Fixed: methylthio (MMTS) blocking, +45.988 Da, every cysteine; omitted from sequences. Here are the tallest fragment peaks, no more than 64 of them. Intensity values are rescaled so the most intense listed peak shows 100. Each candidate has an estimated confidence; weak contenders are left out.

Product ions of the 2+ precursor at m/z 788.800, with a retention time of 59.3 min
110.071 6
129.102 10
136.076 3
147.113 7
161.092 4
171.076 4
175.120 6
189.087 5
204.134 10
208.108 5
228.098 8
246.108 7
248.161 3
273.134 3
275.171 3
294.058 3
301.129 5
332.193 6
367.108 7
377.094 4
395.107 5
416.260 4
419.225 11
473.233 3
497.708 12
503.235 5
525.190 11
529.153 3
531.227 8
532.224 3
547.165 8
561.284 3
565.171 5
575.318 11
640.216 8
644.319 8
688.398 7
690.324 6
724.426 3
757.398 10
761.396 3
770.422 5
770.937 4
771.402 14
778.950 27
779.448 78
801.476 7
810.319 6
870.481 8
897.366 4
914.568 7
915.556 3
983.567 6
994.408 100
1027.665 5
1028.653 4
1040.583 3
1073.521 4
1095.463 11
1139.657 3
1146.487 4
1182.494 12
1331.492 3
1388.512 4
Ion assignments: 994.41 y10 | 497.71 y10 2+ | 1182.49 y12 | 1095.46 y11 | 525.19 y5 | 640.22 y6 | 228.10 b3-H2O | 367.11 a4 | 246.11 b3 | 810.32 y8 | 175.12 y1 | 395.11 b4 | 189.09 b2 | 565.17 b6-H2O | 897.37 y9 | 161.09 a2 | 171.08 b2-H2O | 1388.51 y14 | 377.09 b4-H2O | 294.06 SGC internal | 1331.49 y13
Top candidate: TSGCSTPSGIDCGSGR
Reliability: confident
Modifications: only the fixed ones
Formula: C57H97N19O25S4
Explained intensity: 40%
Cleavages seen: 10 of 15
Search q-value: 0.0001
Source protein: PDZ and LIM domain protein 3 (Pdlim3, Q66HS7)
Position in protein: 131-146
Taxon: Rattus norvegicus
Measured neutral mass: 1575.585 Da

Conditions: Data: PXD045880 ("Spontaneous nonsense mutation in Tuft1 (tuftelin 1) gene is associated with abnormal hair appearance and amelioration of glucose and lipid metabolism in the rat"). This one is from Rattus norvegicus. The sample: strain: BXH6 recombinant inbred; material: liver; genotype: Tuft1 nonsense mutant. Cleavage enzyme: trypsin. Mass spectrometer: Orbitrap Exploris 480. Fragmentation method: HCD.